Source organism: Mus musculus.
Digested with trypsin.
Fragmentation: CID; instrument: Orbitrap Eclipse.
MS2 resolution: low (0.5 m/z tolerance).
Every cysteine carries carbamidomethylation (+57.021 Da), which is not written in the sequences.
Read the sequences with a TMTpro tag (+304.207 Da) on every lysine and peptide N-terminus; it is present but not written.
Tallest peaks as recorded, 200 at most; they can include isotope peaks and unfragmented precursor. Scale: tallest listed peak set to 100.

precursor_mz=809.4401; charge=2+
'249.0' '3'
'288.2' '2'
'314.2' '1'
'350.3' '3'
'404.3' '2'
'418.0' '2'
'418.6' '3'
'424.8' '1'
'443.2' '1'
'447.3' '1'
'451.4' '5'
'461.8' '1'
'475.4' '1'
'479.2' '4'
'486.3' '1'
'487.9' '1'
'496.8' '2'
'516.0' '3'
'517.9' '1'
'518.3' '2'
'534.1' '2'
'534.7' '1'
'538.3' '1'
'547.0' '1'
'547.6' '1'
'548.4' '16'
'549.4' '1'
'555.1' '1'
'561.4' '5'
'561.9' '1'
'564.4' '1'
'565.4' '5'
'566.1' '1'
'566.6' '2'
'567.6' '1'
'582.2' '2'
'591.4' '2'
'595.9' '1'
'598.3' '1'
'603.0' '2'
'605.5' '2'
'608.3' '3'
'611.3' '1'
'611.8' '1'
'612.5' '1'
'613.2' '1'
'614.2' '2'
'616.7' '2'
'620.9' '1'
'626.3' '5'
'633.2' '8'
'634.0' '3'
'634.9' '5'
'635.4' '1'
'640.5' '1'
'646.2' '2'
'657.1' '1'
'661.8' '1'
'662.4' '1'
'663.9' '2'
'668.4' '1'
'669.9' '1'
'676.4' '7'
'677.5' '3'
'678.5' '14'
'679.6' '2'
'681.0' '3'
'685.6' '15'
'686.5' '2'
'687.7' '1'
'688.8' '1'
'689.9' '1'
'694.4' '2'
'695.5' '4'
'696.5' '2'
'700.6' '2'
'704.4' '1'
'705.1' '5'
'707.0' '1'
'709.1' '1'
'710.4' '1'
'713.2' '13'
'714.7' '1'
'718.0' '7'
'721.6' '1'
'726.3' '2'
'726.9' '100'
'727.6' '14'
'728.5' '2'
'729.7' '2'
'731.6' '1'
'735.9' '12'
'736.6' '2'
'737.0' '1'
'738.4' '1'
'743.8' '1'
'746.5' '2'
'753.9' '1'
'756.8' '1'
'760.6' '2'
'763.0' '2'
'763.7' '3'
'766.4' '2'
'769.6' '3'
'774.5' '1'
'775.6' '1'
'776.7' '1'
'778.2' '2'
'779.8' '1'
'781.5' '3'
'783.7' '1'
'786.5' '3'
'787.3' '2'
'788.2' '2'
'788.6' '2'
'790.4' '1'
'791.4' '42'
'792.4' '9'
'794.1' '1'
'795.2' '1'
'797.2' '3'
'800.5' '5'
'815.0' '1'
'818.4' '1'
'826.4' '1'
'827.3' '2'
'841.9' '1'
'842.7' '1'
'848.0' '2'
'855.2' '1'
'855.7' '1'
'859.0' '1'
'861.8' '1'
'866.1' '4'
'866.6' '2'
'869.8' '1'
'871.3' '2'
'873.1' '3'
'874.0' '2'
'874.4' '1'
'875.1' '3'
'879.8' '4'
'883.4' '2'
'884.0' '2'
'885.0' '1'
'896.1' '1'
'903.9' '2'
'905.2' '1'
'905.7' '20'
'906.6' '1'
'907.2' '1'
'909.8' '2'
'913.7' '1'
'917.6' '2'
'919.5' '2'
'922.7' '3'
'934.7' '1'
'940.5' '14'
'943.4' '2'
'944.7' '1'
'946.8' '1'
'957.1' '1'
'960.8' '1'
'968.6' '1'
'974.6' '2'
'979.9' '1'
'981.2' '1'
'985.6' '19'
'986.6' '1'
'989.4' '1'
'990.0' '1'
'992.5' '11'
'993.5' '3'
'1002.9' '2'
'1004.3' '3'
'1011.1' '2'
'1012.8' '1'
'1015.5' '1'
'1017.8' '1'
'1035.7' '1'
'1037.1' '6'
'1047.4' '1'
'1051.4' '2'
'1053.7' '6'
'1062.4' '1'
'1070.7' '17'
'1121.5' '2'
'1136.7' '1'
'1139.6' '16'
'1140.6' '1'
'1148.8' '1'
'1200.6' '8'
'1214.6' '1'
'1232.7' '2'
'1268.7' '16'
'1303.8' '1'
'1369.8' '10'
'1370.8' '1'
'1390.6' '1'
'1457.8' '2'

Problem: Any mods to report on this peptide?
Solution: No reportable modification.

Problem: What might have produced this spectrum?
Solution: LFIGGLSFETTE, probability 99%

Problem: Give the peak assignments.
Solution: 249.0 = y(2)+ | 350.3 = y(3)+ | 479.2 = y(4)+ | 548.4 = b(2)-NH3+ | 549.4 = b(2)-NH3+ isotope | 565.4 = b(2)+ | 608.3 = y(5)-H2O+ | 626.3 = y(5)+ | 678.5 = b(3)+ | 679.6 = b(3)+ isotope | 713.2 = y(6)+ | 800.5 = p-H2O++ | 883.4 = y(8)+ | 905.7 = b(6)+ | 906.6 = b(6)+ isotope | 940.5 = y(9)+ | 992.5 = b(7)+ | 993.5 = b(7)+ isotope | 1139.6 = b(8)+ | 1140.6 = b(8)+ isotope | 1200.6 = y(11)+ | 1268.7 = b(9)+ | 1369.8 = b(10)+ | 1370.8 = b(10)+ isotope